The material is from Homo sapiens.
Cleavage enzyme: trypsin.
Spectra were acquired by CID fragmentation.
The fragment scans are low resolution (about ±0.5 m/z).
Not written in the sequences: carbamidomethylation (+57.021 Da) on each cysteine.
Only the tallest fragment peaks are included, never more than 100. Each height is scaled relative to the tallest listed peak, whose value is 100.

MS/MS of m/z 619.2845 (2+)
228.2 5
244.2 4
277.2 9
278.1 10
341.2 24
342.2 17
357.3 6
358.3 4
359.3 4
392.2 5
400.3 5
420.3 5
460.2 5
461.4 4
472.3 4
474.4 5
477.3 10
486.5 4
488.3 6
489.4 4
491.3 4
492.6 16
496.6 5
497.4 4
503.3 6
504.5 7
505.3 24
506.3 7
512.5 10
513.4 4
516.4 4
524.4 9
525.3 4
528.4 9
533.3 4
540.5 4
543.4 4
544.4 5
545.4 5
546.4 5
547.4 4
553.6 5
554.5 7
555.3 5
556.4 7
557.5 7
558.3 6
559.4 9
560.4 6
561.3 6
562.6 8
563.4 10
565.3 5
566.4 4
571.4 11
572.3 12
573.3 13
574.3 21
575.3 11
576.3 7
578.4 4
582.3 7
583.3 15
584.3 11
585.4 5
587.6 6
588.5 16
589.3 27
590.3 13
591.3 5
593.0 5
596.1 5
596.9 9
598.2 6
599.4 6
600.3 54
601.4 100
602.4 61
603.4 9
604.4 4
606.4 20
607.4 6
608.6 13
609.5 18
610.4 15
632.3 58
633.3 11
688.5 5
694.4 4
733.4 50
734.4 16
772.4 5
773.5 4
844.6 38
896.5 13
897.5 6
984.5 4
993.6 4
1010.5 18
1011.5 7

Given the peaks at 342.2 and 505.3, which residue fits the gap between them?
The match is tyrosine (Y): gap 163.1, residue mass 163.1.

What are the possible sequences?
1. INNYTPDMNR, 99%

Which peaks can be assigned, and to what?
228.2 -> b2; 342.2 -> b3; 420.3 -> y3; 477.3 -> a4; 488.3 -> b4-NH3; 505.3 -> b4; 506.3 -> b4 M+1; 589.3 -> b5-NH3; 590.3 -> b5-NH3 M+1; 606.4 -> b5; 607.4 -> b5 M+1; 632.3 -> y5; 633.3 -> y5 M+1; 733.4 -> y6; 734.4 -> y6 M+1; 896.5 -> y7; 897.5 -> y7 M+1; 1010.5 -> y8; 1011.5 -> y8 M+1

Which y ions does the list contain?
y3, y5, y6, y7 and y8.

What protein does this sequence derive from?
Macrophage metalloelastase (MMP12, P39900), residues 118 to 127.